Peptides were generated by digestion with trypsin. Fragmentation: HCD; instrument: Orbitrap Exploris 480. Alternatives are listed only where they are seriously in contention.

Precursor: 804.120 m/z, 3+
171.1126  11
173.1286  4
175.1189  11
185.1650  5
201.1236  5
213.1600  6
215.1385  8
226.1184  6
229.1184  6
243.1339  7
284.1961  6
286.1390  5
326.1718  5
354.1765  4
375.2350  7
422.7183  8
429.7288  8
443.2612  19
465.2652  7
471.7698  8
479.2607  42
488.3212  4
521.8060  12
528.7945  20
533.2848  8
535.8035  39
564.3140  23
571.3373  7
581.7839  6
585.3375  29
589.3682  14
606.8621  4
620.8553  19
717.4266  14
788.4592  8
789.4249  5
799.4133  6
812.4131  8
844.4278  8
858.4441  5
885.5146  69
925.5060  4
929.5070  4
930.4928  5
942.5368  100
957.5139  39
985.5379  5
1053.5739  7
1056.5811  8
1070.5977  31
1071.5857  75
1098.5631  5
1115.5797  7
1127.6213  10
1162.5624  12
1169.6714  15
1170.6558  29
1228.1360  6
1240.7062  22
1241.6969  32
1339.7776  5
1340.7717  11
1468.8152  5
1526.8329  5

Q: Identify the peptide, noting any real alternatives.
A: IPQGHPLDVIVAVEGPAQTLTVR (99%)

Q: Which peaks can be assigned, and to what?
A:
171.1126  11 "VA internal"
173.1286  4 "TV-CO internal"
175.1189  11 "y1"
185.1650  5 "VI-CO internal"
201.1236  5 "TV internal"
213.1600  6 "VI internal"
215.1385  8 "TL internal"
226.1184  6 "PQ internal"
229.1184  6 "LD internal"
243.1339  7 "?"
284.1961  6 "IVA internal"
286.1390  5 "VEG internal"
326.1718  5 "PLD internal"
354.1765  4 "GPAQ internal"
375.2350  7 "y3"
422.7183  8 "?"
429.7288  8 "b8++"
443.2612  19 "y8++"
465.2652  7 "?"
471.7698  8 "y9++"
479.2607  42 "b9++"
488.3212  4 "y4"
521.8060  12 "?"
528.7945  20 "?"
533.2848  8 "b5"
535.8035  39 "b10++"
564.3140  23 "?"
571.3373  7 "?"
581.7839  6 "?"
585.3375  29 "b11++"
589.3682  14 "y5"
606.8621  4 "?"
620.8553  19 "b12++"
717.4266  14 "y6"
788.4592  8 "y7"
789.4249  5 "?"
799.4133  6 "?"
812.4131  8 "?"
844.4278  8 "?"
858.4441  5 "b8"
885.5146  69 "y8"
925.5060  4 "y9-NH3"
929.5070  4 "?"
930.4928  5 "?"
942.5368  100 "y9"
957.5139  39 "b9"
985.5379  5 "?"
1053.5739  7 "b10-NH3"
1056.5811  8 "?"
1070.5977  31 "b10"
1071.5857  75 "y10"
1098.5631  5 "?"
1115.5797  7 "?"
1127.6213  10 "?"
1162.5624  12 "?"
1169.6714  15 "b11"
1170.6558  29 "y11"
1228.1360  6 "?"
1240.7062  22 "b12"
1241.6969  32 "y12"
1339.7776  5 "b13"
1340.7717  11 "?"
1468.8152  5 "b14"
1526.8329  5 "?"

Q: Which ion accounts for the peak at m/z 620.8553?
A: Ion b12++ is the peak at m/z 620.8553: the first 12 residues (IPQGHPLDVIVA), charge 2+.